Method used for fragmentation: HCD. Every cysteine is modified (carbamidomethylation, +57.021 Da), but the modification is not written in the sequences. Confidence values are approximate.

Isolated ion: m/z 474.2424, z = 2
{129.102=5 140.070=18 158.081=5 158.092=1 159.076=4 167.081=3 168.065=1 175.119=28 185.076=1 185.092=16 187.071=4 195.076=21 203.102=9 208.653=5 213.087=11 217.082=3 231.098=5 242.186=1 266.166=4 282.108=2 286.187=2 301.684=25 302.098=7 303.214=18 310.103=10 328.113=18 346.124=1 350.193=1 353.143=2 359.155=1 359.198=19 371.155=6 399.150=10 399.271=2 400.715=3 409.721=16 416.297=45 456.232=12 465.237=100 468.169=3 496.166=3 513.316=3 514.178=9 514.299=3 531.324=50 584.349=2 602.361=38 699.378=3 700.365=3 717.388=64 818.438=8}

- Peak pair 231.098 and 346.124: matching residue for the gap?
  Gap of 115.026 observed, consistent with residue mass 115.027 for aspartate (D).

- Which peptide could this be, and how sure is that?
  ETDADLKR (confident, 99%)

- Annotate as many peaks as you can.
  158.092: y1-17, 159.076: internal-DA-28, 175.119: y1, 187.071: internal-DA, 203.102: a2, 213.087: b2-18, 217.082: internal-TD, 231.098: b2, 242.186: internal-LK, 266.166: y4^2+, 286.187: y2-17, 301.684: y5^2+, 302.098: internal-DAD, 303.214: y2, 328.113: b3-18, 346.124: b3, 350.193: y6-18^2+, 359.198: y6^2+, 399.150: b4-18, 399.271: y3-17, 400.715: y7-18^2+, 409.721: y7^2+, 416.297: y3, 465.237: p-18^2+, 513.316: y4-18, 514.178: b5-18, 514.299: y4-17, 531.324: y4, 584.349: y5-18, 602.361: y5, 699.378: y6-18, 700.365: y6-17, 717.388: y6, 818.438: y7